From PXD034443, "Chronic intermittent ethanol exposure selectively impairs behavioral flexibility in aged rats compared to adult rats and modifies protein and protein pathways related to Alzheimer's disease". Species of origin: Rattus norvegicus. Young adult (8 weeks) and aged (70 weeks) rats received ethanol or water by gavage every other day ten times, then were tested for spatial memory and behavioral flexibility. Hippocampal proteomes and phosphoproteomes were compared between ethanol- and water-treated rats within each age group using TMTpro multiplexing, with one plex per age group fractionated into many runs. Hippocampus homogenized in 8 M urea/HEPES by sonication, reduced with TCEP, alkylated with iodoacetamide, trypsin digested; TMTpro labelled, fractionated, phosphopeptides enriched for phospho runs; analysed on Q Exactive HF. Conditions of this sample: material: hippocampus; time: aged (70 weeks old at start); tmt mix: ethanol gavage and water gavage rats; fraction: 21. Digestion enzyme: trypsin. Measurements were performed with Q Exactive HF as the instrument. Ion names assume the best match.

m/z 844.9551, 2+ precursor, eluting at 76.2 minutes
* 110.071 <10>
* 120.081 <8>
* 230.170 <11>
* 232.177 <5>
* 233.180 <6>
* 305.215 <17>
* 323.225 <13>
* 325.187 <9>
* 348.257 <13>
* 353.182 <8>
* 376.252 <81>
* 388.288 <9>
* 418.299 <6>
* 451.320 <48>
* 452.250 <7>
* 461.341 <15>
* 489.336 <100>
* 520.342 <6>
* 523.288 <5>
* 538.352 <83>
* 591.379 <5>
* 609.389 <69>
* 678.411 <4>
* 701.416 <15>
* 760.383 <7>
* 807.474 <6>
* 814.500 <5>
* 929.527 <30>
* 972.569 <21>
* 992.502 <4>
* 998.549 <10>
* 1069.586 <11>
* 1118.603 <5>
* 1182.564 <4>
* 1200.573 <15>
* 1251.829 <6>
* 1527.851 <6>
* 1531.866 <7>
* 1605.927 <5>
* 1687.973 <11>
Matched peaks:
mz,ion
305.215,whole tag
348.257,a1
376.252,b1
451.320,y1
461.341,a2
489.336,b2
520.342,y2-H2O
538.352,y2
591.379,y3-H2O
609.389,y3
701.416,b4
760.383,y4
814.500,b5
929.527,b6
1182.564,y8-H2O
1200.573,y8
Best hit: [+304.2071]-AIPDLDC[+47.9847]ASK[+304.2071], probability 0.90
Modifications: a TMTpro tag on the N-terminus, trioxidation on C7 and a TMTpro tag on K10
Elemental formula: C59[13C]14H123N13[15N]4O25S
Matched intensity: 73%
Protein: SRC kinase signaling inhibitor 1 (Srcin1, Q9QXY2)
Location: 978-987